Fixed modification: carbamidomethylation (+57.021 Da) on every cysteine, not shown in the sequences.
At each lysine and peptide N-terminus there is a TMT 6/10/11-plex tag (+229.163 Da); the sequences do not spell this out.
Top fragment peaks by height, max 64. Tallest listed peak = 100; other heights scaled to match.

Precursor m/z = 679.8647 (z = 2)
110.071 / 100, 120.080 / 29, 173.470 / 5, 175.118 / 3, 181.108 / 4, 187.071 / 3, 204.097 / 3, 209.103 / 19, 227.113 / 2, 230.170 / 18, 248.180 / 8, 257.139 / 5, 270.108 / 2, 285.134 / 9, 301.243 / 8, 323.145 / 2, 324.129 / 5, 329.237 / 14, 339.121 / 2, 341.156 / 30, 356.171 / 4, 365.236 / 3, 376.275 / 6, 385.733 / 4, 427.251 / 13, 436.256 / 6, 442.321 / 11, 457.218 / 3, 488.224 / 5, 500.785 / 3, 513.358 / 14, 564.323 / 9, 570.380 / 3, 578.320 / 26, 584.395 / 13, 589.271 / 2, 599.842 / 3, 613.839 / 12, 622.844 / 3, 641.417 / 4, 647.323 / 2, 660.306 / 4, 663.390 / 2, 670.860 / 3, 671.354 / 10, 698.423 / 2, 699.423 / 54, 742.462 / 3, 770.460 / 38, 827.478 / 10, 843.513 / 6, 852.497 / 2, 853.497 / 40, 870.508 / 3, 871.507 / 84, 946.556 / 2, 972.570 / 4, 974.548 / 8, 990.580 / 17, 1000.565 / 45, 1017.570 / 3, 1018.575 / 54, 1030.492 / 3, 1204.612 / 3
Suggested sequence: VLAADATFHAN, 99%
PTMs: only the fixed ones; Molecular formula: C58[13C]4H96N15[15N]O18; Theoretical neutral mass: 1357.7193 Da; Error: -3.3 ppm; Intensity explained: 85%; Cleavages seen: 10 of 10; Stretches of unproven order: none
Peaks accounted for: 110.071 (imm H); 120.080 (imm F); 181.108 (int(HA-CO)); 187.071 (y2-NH3); 204.097 (y2); 209.103 (int(HA)); 230.170 (whole tag); 257.139 (int(FH-CO)); 285.134 (int(FH)); 301.243 (a1); 323.145 (y3-H2O); 324.129 (y3-NH3); 329.237 (b1); 341.156 (y3); 356.171 (int(FHA)); 442.321 (b2); 457.218 (int(ATFH)); 488.224 (y4); 513.358 (b3); 578.320 (b9²⁺); 584.395 (b4); 589.271 (y5); 613.839 (b10²⁺); 660.306 (y6); 670.860 (precursor-H2O²⁺); 671.354 (precursor-NH3²⁺); 699.423 (b5); 742.462 (a6); 770.460 (b6); 843.513 (a7); 853.497 (b7-H2O); 871.507 (b7); 990.580 (a8); 1000.565 (b8-H2O); 1018.575 (b8); 1030.492 (y10)

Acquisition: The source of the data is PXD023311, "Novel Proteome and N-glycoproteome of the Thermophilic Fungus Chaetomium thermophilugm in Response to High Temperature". Sample species: Thermochaetoides thermophila. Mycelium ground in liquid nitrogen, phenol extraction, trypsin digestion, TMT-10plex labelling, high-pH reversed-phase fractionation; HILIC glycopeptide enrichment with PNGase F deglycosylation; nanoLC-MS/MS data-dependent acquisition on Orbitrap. Recorded for this sample: strain: CGMCC 3.17990; material: mycelium; medium: CCM medium; time: 3 days growth; temperature: 30, 50 and 55 °C mixed in one TMT set; fraction: 17. Peptides were generated by digestion with trypsin. Instrument: Q Exactive Plus (fragmentation by HCD).